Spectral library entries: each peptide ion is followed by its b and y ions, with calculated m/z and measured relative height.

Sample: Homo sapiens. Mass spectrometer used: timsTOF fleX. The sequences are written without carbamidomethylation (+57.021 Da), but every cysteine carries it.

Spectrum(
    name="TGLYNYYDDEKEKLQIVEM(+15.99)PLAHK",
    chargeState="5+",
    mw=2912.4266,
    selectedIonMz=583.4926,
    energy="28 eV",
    mzs=[355.209, 468.293, 549.267, 565.346, 712.330, 712.381, 776.432, 840.479, 841.424, 940.492, 962.514, 987.478, 1020.028, 1362.585],
    intensities=[18.7, 41.1, 32.7, 34.6, 43.9, 100.0, 58.0, 34.6, 39.3, 29.9, 42.1, 56.1, 54.2, 10.3],
    assignment=["y3", "y4", "b5", "y5", "b6", "y6", "y13++", "y14++", "y7", "y8", "y16++", "b16++", "y17++", "b11"]
)

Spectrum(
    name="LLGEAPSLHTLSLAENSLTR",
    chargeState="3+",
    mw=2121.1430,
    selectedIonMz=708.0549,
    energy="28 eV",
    mzs=[227.175, 413.239, 484.277, 510.280, 566.822, 581.329, 590.326, 610.338, 666.880, 668.361, 702.398, 719.368, 790.405, 819.944, 823.941, 855.463, 867.457, 903.489, 919.984, 948.495, 990.521, 1005.037, 1204.653, 1341.712],
    intensities=[27.4, 29.7, 12.3, 12.3, 49.0, 10.9, 14.6, 36.3, 18.4, 18.4, 40.6, 12.3, 4.7, 28.8, 21.7, 23.6, 38.2, 12.7, 32.5, 100.0, 20.8, 39.6, 15.6, 17.9],
    assignment=["b2", "b4", "b5", "b10++", "b11++", "b6", "y5", "b12++", "b13++", "b7", "b14++", "y6", "y7", "y15++", "b16++", "y16++", "b17++", "y8", "y17++", "y18++", "y9", "y19++", "y11", "y12"]
)

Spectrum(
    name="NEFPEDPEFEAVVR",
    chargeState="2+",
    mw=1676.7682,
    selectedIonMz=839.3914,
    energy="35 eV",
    mzs=[391.161, 488.214, 573.336, 720.404, 732.284, 849.446, 946.499, 1061.526, 1190.569, 1234.490, 1287.622, 1434.690],
    intensities=[62.0, 72.2, 46.8, 49.4, 12.7, 11.4, 30.4, 26.6, 64.6, 51.9, 100.0, 13.9],
    assignment=["b3", "b4", "y5", "y6", "b6", "y7", "y8", "y9", "y10", "b10", "y11", "y12"]
)